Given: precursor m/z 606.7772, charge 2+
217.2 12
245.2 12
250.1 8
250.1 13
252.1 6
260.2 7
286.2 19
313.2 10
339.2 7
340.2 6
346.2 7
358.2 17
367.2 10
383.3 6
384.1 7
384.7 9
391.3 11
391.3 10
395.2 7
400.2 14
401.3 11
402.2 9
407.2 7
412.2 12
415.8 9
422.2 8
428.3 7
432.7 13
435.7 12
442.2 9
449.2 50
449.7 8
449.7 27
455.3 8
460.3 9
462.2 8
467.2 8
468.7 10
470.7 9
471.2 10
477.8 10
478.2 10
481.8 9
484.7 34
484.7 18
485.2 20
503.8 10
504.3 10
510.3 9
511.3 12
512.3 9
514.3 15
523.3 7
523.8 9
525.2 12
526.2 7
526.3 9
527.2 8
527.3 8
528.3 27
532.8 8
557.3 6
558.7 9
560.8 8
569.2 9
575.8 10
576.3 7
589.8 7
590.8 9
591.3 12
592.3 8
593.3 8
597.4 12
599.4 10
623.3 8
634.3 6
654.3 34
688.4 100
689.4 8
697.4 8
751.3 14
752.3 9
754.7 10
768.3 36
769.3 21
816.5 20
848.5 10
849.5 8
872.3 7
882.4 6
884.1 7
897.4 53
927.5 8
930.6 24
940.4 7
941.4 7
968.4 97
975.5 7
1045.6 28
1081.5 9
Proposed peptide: NHSGEENEALL (firm)
Chemical formula: C49H77N15O21
Calculated mass: 1211.5418 Da
Error: -1.6 ppm
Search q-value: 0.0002
From protein: Protein MEH1 (MEH1, Q02205)
Residues: 10-20
Organism: Saccharomyces cerevisiae
Order not shown by the fragments: N1-H2, G4-E5
Ions assigned: 245.2 (y2) | 252.1 (b2) | 339.2 (b3) | 428.3 (y4-17) | 449.2 (b8(2+)) | 484.7 (b9(2+)) | 525.2 (b5) | 654.3 (b6) | 688.4 (y6) | 689.4 (y6 isotope) | 751.3 (b7-17) | 768.3 (b7) | 769.3 (b7 isotope) | 897.4 (b8) | 940.4 (a9) | 968.4 (b9) | 1081.5 (b10)

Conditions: Organism(s): Saccharomyces cerevisiae. Sample conditions: strain: BY4741; material: isolated vacuoles; genotype: wild type; time: stationary phase. Protein cleavage by trypsin. Fragment masses are of low resolution, good to about 0.5 m/z.